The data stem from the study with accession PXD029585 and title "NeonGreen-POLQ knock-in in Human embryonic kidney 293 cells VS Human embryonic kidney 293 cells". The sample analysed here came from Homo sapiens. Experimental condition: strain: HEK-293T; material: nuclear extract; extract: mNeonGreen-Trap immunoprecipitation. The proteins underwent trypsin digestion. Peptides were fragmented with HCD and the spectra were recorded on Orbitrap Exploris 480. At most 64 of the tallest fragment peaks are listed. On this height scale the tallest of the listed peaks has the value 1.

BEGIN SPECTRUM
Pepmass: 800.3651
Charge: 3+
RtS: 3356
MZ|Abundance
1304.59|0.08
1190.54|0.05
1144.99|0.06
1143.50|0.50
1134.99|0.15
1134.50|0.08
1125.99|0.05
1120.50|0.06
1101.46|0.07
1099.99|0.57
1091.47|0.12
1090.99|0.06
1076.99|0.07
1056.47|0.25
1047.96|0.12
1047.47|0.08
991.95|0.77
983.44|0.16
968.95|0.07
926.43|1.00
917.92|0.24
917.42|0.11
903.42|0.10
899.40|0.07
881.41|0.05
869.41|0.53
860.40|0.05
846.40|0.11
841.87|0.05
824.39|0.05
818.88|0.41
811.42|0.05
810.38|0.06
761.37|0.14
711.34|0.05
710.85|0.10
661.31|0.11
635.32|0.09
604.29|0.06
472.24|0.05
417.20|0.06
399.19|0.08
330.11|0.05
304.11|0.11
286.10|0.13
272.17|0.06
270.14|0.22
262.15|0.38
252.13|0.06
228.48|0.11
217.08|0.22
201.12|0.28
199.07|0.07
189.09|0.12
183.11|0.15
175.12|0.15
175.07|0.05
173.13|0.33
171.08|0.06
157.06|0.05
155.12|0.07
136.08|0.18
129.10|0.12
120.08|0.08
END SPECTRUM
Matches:
1. LSSEMNTS(+27.99)TVNSAREELMESR (confidence 0.85)
2. none of these (confidence 0.15)
Elemental formula: C94H159N29O40S2 | Precursor error: -0.2 ppm | Bonds covered: 14 of 20 | From protein: Lamin-B1 (LMNB1, P20700) | Residues: 277-297 | Neutral mass: 2398.073 Da | Order taken from the database: S12-E16, L17-E19
Fragment ions:
y1: 175.12
y2: 262.15
y5: 635.32
y10++: 604.29
y11++: 661.31
y12++: 710.85
y13++: 761.37
y14++: 818.88
y15++: 869.41
y16++: 926.43
y17++: 991.95
y18++: 1056.47
y19++: 1099.99
y20++: 1143.50
b2: 201.12
b4: 417.20
y10-NH3: 1190.54
y11-NH3: 1304.59
y15-H2O++: 860.40
y16-H2O++: 917.42
y16-NH3++: 917.92
y17-NH3++: 983.44
y18-H2O++: 1047.47
y18-NH3++: 1047.96
y19-H2O++: 1090.99
y19-NH3++: 1091.47
y20-H2O++: 1134.50
y20-NH3++: 1134.99
b2-H2O: 183.11
b3-H2O: 270.14
b4-H2O: 399.19
a2: 173.13
int SS-H2O: 157.06
int SS: 175.07
int SE-CO: 189.09
int SE-H2O: 199.07
int SE: 217.08
int SSE-H2O: 286.10
int SSE: 304.11